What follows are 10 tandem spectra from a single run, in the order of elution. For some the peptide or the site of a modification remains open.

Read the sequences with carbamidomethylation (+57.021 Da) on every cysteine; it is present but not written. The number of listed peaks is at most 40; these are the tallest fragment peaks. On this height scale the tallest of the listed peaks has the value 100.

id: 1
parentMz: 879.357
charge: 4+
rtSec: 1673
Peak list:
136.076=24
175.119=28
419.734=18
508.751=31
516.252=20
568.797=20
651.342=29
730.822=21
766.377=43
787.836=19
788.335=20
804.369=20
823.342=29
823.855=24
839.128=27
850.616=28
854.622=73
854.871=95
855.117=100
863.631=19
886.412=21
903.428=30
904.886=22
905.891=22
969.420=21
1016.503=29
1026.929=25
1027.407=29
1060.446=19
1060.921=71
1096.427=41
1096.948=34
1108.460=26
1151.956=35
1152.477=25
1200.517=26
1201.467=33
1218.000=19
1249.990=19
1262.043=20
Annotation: 175.119 is y1; 651.342 is y5; 766.377 is y6; 903.428 is y7; 516.252 is y8++; 1016.503 is b9; 508.751 is b9++; 804.369 is b14++; 886.412 is y7-NH3; 787.836 is y13-H3PO4++; 823.342 is y14-H3PO4++; 904.886 is y15-H3PO4++; 1108.460 is y18-H3PO4++; 1151.956 is y19-H3PO4++; 730.822 is b13-H2O++; 854.622 is p-H3PO4++++; 136.076 is imm. Y; 788.335 is y13-H3PO4++ isotope; 854.871 is p-H3PO4++++ isotope; 855.117 is p-H3PO4++++ 2nd isotope
What it could be: {"NRGLKEGM[Oxidation]NPSYDEYADS[Phospho]DEDQHDAYLER with an M+1 precursor": "85%"}
Protein match: FACT complex subunit SSRP1 (SSRP1, Q08945)

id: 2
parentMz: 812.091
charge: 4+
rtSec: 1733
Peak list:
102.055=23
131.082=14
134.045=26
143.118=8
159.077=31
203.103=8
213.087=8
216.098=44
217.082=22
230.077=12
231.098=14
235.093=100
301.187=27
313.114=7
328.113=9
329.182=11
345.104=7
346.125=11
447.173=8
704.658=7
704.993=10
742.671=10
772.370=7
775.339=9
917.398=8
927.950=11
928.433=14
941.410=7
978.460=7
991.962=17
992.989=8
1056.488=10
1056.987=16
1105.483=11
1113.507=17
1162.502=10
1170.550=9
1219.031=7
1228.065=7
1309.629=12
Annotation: 134.045 is y1; 235.093 is y2; 159.077 is b2; 216.098 is b3; 329.182 is b4; 1309.629 is b13; 772.370 is b15++; 1105.483 is b22++; 1162.502 is b23++; 775.339 is b23+++; 1219.031 is b24++; 217.082 is y2-H2O; 346.125 is y3-H2O; 447.173 is y4-H2O; 991.962 is b21-H3PO4++; 1056.488 is b22-H3PO4++; 1113.507 is b23-H3PO4++; 131.082 is a2; 301.187 is a4; 203.103 is internal TE-CO; 213.087 is internal TE-H2O; 230.077 is internal DN; 231.098 is internal TE; 345.104 is internal DND; 102.055 is imm. E; 1056.987 is b22-H3PO4++ isotope
What it could be: {"TGGIGDSRPPSFHPHAGGGS[Phospho]QENLDNDTETD": "90%"}
Protein match: Segment polarity protein dishevelled homolog DVL-3 (DVL3, Q92997)

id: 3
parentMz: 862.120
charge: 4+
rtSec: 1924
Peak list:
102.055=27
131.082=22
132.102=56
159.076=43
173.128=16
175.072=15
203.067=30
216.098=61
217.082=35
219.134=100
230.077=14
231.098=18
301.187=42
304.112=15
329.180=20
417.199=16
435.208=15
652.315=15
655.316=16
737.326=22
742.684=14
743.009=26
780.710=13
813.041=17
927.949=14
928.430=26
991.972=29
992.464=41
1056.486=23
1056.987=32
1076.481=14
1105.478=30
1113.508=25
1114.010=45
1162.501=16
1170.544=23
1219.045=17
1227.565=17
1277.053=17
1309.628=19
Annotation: 132.102 is y1; 219.134 is y2; 435.208 is y4; 159.076 is b2; 216.098 is b3; 329.180 is b4; 1309.628 is b13; 655.316 is b13++; 1105.478 is b22++; 737.326 is b22+++; 1162.501 is b23++; 1219.045 is b24++; 417.199 is y4-H2O; 991.972 is b21-H3PO4++; 1056.486 is b22-H3PO4++; 1113.508 is b23-H3PO4++; 1227.565 is b25-H3PO4++; 131.082 is a2; 301.187 is a4; 175.072 is internal DS-CO; 203.067 is internal DS; 217.082 is internal DT; 230.077 is internal DN; 231.098 is internal TE; 304.112 is internal TDS; 102.055 is imm. E; 1056.987 is b22-H3PO4++ isotope; 1114.010 is b23-H3PO4++ isotope
What it could be: {"TGGIGDSRPPSFHPHAGGGS[Phospho]QENLDNDTETDSL": "90%"}
Protein match: Segment polarity protein dishevelled homolog DVL-3 (DVL3, Q92997)

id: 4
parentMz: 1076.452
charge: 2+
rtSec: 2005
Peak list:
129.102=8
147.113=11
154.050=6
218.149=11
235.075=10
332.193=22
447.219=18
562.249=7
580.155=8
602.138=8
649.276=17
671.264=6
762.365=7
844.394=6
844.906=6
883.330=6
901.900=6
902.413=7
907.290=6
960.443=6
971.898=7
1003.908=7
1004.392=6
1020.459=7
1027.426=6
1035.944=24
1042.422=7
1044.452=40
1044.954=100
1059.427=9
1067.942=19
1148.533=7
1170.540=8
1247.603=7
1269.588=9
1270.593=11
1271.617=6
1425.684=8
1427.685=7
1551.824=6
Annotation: 147.113 is y1; 218.149 is y2; 332.193 is y3; 447.219 is y4; 562.249 is y5; 649.276 is y6; 762.365 is y7; 1042.422 is y9; 1170.540 is y10; 1269.588 is y11; 1425.684 is y13; 844.394 is y15++; 901.900 is y16++; 235.075 is b2; 580.155 is b5; 883.330 is b8; 129.102 is y1-H2O; 1044.452 is p-CH4SO++; 1067.942 is p-NH3++; 1270.593 is y11 isotope
What it could be: {"SM[Oxidation]DDDFGVVKEEISDDNAK with a sodium ion in place of a proton (+21.982 Da); the site is not settled": "90%"}
Protein match: Segment polarity protein dishevelled homolog DVL-3 (DVL3, Q92997)

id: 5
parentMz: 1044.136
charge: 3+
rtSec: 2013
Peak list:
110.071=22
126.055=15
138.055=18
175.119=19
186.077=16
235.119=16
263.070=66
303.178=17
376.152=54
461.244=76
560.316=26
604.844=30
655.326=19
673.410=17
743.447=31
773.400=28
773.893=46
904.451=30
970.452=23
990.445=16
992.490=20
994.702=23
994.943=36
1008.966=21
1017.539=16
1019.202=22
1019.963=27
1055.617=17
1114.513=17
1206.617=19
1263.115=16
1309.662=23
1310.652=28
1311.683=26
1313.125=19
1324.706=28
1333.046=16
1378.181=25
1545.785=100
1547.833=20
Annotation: 560.316 is y5; 904.451 is y8; 1017.539 is y9; 1545.785 is y14; 773.400 is y14++; 1313.125 is y24++; 263.070 is b2; 376.152 is b3
What it could be: {"M[Oxidation]DIETNDTFSDEAVPESSKISQENEIGK with an M+1 precursor": "50%", "M[Oxidation]DIETN[Deamidated]DTFSDEAVPESSKISQENEIGK": "10%"}
A deamidated peptide is hard to tell from a heavier isotope of the unmodified one.

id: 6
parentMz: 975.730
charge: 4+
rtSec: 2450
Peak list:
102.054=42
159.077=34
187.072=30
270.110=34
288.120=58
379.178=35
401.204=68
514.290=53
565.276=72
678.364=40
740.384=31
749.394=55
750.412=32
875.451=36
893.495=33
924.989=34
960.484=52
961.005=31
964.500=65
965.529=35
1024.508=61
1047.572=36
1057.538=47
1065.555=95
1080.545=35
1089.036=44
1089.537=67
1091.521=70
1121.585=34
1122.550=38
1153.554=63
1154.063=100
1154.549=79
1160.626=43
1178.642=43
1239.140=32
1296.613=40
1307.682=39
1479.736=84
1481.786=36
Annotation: 379.178 is y3; 565.276 is y5; 678.364 is y6; 749.394 is y7; 1024.508 is y19++; 1089.036 is y20++; 1153.554 is y21++; 187.072 is b2; 288.120 is b3; 401.204 is b4; 514.290 is b5; 964.500 is b9; 1065.555 is b10; 1178.642 is b11; 1307.682 is b12; 1479.736 is b14; 740.384 is b14++; 270.110 is b3-H2O; 875.451 is b8-H2O; 1160.626 is b11-H2O; 159.077 is a2; 102.054 is imm. E; 1089.537 is y20++ isotope; 1154.063 is y21++ isotope
What it could be: {"DATLLIHEATLEDGLEEEAVEKTHSTTSQAISVGM[Oxidation]R with an M+2 precursor": "85%"}
Protein match: Zinc phosphodiesterase ELAC protein 2 (ELAC2, Q9BQ52)

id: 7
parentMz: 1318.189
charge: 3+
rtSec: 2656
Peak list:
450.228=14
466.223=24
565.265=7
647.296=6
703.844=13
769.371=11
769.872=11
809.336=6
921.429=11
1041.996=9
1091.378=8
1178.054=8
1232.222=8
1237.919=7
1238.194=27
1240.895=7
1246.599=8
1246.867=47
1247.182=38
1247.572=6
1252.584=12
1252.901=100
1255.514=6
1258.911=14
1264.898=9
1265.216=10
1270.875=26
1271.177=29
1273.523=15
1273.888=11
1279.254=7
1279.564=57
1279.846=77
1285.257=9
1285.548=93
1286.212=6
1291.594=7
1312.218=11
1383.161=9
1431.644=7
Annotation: 450.228 is y4; 565.265 is y5; 809.336 is y7; 1091.378 is y9; 466.223 is b8++; 647.296 is b12++; 703.844 is b13++; 769.371 is b14++; 1041.996 is b19++; 769.872 is b14++ isotope
What it could be: {"RREPGGYDSSSTLMSSELETTS[Phospho]FFDS[Phospho]DEDDSTSR with an M+1 precursor": "15%", "RREPGGYDSSSTLMSS[Phospho]ELETTSFFDS[Phospho]DEDDSTSR with an M+1 precursor": "10%", "RREPGGYDSSSTLMSSELET[Phospho]TSFFDS[Phospho]DEDDSTSR with an M+1 precursor": "10%", "RREPGGYDSSSTLMS[Phospho]SELETTSFFDS[Phospho]DEDDSTSR with an M+1 precursor": "5%"}
The peaks do not settle the modification site.

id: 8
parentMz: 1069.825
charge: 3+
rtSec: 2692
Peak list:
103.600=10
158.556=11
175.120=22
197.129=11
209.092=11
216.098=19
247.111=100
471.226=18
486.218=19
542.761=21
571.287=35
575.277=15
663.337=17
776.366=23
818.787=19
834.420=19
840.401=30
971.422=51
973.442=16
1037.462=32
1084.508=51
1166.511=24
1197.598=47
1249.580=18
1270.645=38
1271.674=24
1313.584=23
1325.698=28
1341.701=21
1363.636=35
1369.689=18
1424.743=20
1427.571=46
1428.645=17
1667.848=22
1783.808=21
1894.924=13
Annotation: 175.120 is y1; 575.277 is y5; 776.366 is y7; 1427.571 is y12; 571.287 is b5; 840.401 is b8; 971.422 is b9; 486.218 is b9++; 1084.508 is b10; 542.761 is b10++; 1197.598 is b11; 663.337 is b12++; 1424.743 is b13; 834.420 is b15++; 1894.924 is b17; 973.442 is y9-CH4SO
What it could be: {"DGRIEPGDMLLQVNEINFENM[Oxidation]SNDDAVR": "90%"}
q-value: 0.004; Protein match: Segment polarity protein dishevelled homolog DVL-3 (DVL3, Q92997)

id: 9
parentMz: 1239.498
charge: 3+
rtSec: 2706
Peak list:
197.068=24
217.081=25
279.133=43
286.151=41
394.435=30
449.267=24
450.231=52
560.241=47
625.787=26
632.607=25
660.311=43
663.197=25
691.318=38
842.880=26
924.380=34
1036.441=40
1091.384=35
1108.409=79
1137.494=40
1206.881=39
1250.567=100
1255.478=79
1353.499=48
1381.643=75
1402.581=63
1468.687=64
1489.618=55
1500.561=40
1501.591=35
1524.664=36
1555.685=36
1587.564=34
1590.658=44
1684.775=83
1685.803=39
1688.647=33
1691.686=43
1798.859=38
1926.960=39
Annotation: 450.231 is y4; 1587.564 is y13; 286.151 is b2; 660.311 is b6; 1036.441 is b10; 1137.494 is b11; 1250.567 is b12; 625.787 is b12++; 691.318 is b13++; 1555.685 is b15; 842.880 is b16++; 1108.409 is y10-H3PO4; 1255.478 is y11-H3PO4; 1590.658 is y14-H3PO4; 1691.686 is y15-H3PO4; 560.241 is b11-H2O++; 217.081 is internal SE
What it could be: {"REPGGYDSSSTLMSSELETTSFFDS[Phospho]DEDDSTSR with an M+1 precursor": "85%"}
Protein match: Segment polarity protein dishevelled homolog DVL-3 (DVL3, Q92997)

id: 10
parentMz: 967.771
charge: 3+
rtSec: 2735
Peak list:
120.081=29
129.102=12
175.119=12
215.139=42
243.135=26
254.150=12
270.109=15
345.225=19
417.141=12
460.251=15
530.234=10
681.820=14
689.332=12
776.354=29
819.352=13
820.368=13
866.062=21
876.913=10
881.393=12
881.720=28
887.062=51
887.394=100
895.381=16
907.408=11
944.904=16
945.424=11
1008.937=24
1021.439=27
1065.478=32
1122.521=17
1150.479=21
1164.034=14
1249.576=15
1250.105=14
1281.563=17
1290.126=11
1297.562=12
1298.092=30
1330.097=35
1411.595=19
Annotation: 175.119 is y1; 345.225 is y3; 460.251 is y4; 689.332 is y6; 776.354 is y7; 907.408 is y8; 1021.439 is y9; 1150.479 is y10; 1297.562 is y11; 1411.595 is y12; 895.381 is y15++; 944.904 is y16++; 1008.937 is y17++; 1065.478 is y18++; 1281.563 is y22++; 1330.097 is y23++; 887.062 is y23+++; 243.135 is b2; 1298.092 is y23-CH4SO++; 215.139 is a2; 270.109 is internal PGD; 417.141 is internal PGDM[Oxidation]; 120.081 is imm. F; 887.394 is y23+++ isotope
What it could be: {"IEPGDM[Oxidation]LLQVNEINFENMSNDDAVR with a sodium ion in place of a proton (+21.982 Da) (unlocalised)": "85%", "IEP[Oxidation]GDMLLQVNEINFENMSNDDAVR and a sodium ion in place of a proton (+21.982 Da), position not fixed by the fragments": "5%"}
The peaks do not settle the modification site.
Protein match: Segment polarity protein dishevelled homolog DVL-3 (DVL3, Q92997)

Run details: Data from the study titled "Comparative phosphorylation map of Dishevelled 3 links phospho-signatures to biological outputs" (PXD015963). Organism of origin: Homo sapiens. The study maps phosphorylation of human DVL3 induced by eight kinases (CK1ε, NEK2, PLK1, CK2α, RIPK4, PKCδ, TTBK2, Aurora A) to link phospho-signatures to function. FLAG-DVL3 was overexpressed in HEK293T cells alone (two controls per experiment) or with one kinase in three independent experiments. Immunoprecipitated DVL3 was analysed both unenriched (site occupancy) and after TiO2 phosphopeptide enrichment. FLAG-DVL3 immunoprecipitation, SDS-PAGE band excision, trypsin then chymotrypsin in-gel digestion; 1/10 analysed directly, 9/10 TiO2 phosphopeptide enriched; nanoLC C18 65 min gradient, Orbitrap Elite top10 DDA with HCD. The sample: strain: HEK293T; material: cells, anti-FLAG immunoprecipitate (DVL3 gel band); genotype: FLAG-DVL3 overexpression; treatment: Aurora A co-expression; extract: TiO2 phosphopeptide enrichment. Protease for the digest: trypsin. The spectra come from LTQ Orbitrap Elite, and fragmentation was by HCD.